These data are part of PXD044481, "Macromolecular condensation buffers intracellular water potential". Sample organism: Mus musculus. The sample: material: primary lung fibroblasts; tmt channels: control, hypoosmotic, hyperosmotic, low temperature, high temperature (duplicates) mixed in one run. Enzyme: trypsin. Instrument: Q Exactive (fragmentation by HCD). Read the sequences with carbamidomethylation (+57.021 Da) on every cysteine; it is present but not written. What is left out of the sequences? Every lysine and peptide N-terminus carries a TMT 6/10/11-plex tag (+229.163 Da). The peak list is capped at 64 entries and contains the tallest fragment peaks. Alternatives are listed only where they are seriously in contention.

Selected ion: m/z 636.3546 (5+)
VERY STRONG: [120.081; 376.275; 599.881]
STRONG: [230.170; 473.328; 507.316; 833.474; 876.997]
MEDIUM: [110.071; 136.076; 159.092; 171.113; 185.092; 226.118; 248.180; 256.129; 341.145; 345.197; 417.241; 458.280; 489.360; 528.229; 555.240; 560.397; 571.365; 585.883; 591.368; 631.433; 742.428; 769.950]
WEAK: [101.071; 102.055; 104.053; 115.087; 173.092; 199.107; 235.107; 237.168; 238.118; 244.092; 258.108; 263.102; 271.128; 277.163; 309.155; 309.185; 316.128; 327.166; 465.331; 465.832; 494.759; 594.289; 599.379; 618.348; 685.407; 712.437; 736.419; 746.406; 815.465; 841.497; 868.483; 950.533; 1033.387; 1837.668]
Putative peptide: DLLNGVKPQDVDFATTATPTQMK (99%)
PTMs: only the fixed ones; Calculated monoisotopic mass: 3176.7360 Da; Precursor error: +0.2 ppm; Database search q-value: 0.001; From protein: CCA tRNA nucleotidyltransferase 1, mitochondrial (Trnt1, Q8K1J6); Position in protein: 68-90; Taxon: Mus musculus; Observed mass: 3176.737 Da; Order not shown by the fragments: P8-Q9, V11-D12, A14-T18, T20-Q21
Identified fragments: 101.07 Imm-Q | 104.05 Imm-M | 120.08 Imm-F | 171.11 internal-TP-CO | 173.09 internal-AT | 199.11 internal-TP | 226.12 internal-PQ | 230.17 whole tag | 235.11 internal-DF-CO | 244.09 internal-QD | 263.10 internal-DF | 309.16 internal-PTQ-H2O | 327.17 internal-PTQ | 341.15 internal-PQD | 345.20 b1+ | 376.28 y1+ | 417.24 y5++ | 458.28 b2+ | 507.32 y2+ | 555.24 internal-PQDVD | 571.37 b3+ | 591.37 b7-NH3++ | 599.88 b7++ | 618.35 y3-NH3+ | 685.41 b4+ | 712.44 b9++ | 736.42 y4+ | 742.43 b5+ | 769.95 b10++ | 815.47 y5-H2O+ | 833.47 y5+ | 841.50 b6+ | 868.48 b12-NH3++ | 877.00 b12++ | 950.53 b13++